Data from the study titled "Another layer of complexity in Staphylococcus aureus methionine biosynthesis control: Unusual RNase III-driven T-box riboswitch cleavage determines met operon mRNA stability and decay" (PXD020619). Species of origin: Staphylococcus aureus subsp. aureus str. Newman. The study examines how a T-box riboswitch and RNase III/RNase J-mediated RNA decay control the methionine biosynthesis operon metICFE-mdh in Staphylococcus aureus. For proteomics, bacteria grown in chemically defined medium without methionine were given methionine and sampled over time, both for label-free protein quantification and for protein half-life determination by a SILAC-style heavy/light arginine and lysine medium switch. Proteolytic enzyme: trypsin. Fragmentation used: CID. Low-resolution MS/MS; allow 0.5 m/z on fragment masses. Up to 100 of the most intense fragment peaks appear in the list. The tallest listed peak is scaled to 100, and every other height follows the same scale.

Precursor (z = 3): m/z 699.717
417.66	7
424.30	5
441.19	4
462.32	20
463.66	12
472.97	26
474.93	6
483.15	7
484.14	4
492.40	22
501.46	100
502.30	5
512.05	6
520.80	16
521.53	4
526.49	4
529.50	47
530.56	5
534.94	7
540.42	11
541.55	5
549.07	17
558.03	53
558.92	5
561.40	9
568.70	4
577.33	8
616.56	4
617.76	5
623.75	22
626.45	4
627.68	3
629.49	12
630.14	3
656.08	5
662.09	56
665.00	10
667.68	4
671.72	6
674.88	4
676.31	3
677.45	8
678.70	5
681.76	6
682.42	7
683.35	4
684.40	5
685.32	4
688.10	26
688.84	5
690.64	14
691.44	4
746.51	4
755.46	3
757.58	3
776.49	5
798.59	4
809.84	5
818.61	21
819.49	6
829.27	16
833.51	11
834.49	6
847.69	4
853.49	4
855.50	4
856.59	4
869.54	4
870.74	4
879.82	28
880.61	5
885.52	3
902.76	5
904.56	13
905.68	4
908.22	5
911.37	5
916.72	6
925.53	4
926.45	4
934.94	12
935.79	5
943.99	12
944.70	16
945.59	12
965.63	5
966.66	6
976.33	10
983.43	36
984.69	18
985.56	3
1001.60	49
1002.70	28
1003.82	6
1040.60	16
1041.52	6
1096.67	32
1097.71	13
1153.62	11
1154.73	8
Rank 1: NPQTGKEIDIPASK[Carbamidomethyl]VPAFK
Probability correct: 0.70
Observed mass: 2096.129 Da
Annotated peaks: 501.46: y9++; 662.09: y18+++; 558.03: y10++; 1001.60: y9; 983.43: b9; 1096.67: b10; 1002.70: y9 iso1; 879.82: y16++; 492.40: b9++ or y9-H2O++; 818.61: b15++; 462.32: y4; 549.07: b10++ or y10-H2O++; 829.27: y15++; 904.56: y8; 1097.71: b10 iso1; 629.49: y17+++; 943.99: y17++; 833.51: y7; 976.33: b18++; 561.40: y5; 834.49: y7 iso1; 441.19: b4; 905.68: y8 iso1; 626.45: b6; 746.51: y6; 755.46: b7